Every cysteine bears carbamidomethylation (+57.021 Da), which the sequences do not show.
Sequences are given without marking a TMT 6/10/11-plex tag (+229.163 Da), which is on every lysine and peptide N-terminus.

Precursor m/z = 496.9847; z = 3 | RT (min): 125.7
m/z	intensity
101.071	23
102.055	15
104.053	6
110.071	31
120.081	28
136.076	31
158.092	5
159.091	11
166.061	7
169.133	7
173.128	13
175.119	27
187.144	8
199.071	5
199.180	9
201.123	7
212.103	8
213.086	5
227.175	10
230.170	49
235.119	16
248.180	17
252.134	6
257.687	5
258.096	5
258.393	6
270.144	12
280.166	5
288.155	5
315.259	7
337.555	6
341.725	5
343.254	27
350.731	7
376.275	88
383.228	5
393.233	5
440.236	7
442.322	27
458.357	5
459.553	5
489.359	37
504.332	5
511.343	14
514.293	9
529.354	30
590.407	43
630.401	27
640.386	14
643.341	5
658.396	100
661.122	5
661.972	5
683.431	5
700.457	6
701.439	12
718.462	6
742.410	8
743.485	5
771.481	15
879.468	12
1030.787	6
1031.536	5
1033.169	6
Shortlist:
  LVSEIQTLK (99%)
Elemental formula: C62[13C]8H123N13[15N]2O19
Calculated monoisotopic mass: 1487.9329 Da
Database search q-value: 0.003
Protein: Tax1-binding protein 1 homolog (Tax1bp1, Q3UKC1)
Residues: 297-305
Protein's organism: Mus musculus
Observed mass: 1487.932 Da
Stretches of unproven order: none
Annotated peaks: 376.275 y1; 489.359 y2; 590.407 y3; 718.462 y4; 343.254 b1; 442.322 b2; 529.354 b3; 658.396 b4; 771.481 b5; 700.457 y4-H2O; 701.439 y4-NH3; 350.731 y4-H2O++; 511.343 b3-H2O; 640.386 b4-H2O; 315.259 a1; 630.401 a4; 743.485 a5; 101.071 Q immonium; 102.055 E immonium; 230.170 intact tag

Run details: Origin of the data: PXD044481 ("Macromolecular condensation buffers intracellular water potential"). The specimen is from Mus musculus. Recorded for this sample: material: primary lung fibroblasts; tmt channels: control, hypoosmotic, hyperosmotic, low temperature, high temperature (duplicates) mixed in one run. Enzymatic digestion was performed using trypsin. Fragmentation was carried out by HCD, with Q Exactive as the instrument.